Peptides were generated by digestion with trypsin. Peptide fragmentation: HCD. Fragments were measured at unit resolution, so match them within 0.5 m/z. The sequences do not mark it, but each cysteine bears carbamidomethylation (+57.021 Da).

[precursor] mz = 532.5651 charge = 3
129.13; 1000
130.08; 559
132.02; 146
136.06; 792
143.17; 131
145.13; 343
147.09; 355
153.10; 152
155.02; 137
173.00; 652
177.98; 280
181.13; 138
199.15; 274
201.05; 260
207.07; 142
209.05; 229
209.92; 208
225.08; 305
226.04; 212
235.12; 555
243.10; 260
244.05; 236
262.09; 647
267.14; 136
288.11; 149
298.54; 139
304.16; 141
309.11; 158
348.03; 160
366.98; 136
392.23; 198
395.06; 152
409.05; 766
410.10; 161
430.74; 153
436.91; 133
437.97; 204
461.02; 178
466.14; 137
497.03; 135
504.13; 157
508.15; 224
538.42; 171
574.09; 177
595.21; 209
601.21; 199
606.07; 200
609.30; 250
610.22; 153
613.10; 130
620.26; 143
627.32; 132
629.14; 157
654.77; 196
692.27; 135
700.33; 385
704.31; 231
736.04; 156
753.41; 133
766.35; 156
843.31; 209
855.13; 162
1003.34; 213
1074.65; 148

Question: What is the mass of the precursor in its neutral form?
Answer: In daltons, 1594.673, from (m/z − 1.00728) × 3.

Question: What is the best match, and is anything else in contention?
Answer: (+43.01)-EDPHACYATVFDK (90%)

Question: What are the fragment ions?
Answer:
y_1-H2O	129.13
Y immonium	136.06
y_3	409.05
b_1	173.00
y_2	262.09
y_1	147.09
a_1	145.13
y_5	609.30
y_4	508.15
y_8	1003.34
y_7	843.31
y_11²⁺	654.77
y_3+i	410.10
b_4-H2O	504.13
b_2 or b_5-H2O²⁺	288.11

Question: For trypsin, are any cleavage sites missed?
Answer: It has none.

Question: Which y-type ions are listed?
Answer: y1, y2, y3, y4, y5, y7, y8 and y11.

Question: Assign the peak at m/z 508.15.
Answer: m/z 508.15 is labelled y_4, which refers to the last 4 residues (VFDK), charge 1+.